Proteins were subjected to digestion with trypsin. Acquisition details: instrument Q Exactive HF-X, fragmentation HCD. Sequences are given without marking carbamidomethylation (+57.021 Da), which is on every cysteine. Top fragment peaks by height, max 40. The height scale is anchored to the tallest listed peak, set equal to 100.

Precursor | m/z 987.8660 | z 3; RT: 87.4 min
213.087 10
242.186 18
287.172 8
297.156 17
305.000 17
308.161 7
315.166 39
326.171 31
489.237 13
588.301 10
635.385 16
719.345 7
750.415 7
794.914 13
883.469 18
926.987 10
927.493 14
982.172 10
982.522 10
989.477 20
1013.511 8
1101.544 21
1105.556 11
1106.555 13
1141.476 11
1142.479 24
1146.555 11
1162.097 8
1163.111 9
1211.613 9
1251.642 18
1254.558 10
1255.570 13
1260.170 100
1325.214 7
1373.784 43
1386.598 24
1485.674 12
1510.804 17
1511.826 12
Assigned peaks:
635.385 y5
750.415 y6 +D
1373.784 y12
926.987 y17 2+
1105.556 y21 2+
1162.097 y22 2+ +I
1260.170 y24 2+ +PV
315.166 b3 +NSL
794.914 b16 2+
1251.642 y24-NH3 2+
297.156 b3-H2O
287.172 a3
982.172 parent-NH3 3+
242.186 int. LK
927.493 y17 2+ iso1
Top hit: NSLKPVINAGDGVGEHPTQALLDVFTIR
Certainty: fairly high, 90%
Monoisotopic mass: 2960.5720 Da
Error: +1.4 ppm
Share of listed intensity explained: 49%
Backbone bonds with an ion: 8 of 27